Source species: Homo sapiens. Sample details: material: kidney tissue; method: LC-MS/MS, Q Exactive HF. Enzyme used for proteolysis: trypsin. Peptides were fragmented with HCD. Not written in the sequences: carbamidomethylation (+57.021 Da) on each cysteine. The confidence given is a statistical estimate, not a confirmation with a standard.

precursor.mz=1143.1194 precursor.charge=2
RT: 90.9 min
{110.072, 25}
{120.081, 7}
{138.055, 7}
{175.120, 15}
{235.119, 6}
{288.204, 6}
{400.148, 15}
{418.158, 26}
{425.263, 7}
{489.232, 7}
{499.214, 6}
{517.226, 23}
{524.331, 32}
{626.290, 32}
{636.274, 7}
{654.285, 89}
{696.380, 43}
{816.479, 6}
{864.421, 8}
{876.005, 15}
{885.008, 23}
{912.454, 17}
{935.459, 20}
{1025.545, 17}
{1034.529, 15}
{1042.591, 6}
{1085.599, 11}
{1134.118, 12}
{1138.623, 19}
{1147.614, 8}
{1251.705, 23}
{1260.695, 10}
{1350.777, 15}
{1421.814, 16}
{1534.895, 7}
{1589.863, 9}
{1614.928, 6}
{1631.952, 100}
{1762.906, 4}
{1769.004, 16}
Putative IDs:
#1 DSSQVHPLAVLLLTDGDVHIR	near certain, 99%
Elemental formula: C100H165N29O32; Theoretical neutral mass: 2284.2175 Da; Cleavages seen: 16 of 20; From protein: ATP-dependent RNA helicase DHX30 (DHX30, Q7L2E3); Position in protein: 1090-1110; Protein's organism: Homo sapiens
Peak annotations: 110.072 = immonium H, 175.120 = y1, 235.119 = int HP, 288.204 = y2, 400.148 = b4-H2O, 418.158 = b4, 425.263 = y3, 489.232 = a5, 499.214 = b5-H2O, 517.226 = b5, 524.331 = y4, 626.290 = a6, 636.274 = b6-H2O, 654.285 = b6, 696.380 = y6, 816.479 = y15^2+, 864.421 = b8, 876.005 = y16-H2O^2+, 885.008 = y16^2+, 912.454 = y8, 935.459 = b9, 1025.545 = y9, 1034.529 = b10, 1085.599 = y20^2+, 1134.118 = prec-H2O^2+, 1138.623 = y10, 1147.614 = b11, 1251.705 = y11, 1260.695 = b12, 1350.777 = y12, 1421.814 = y13, 1534.895 = y14, 1589.863 = b15, 1614.928 = y15-NH3, 1631.952 = y15, 1769.004 = y16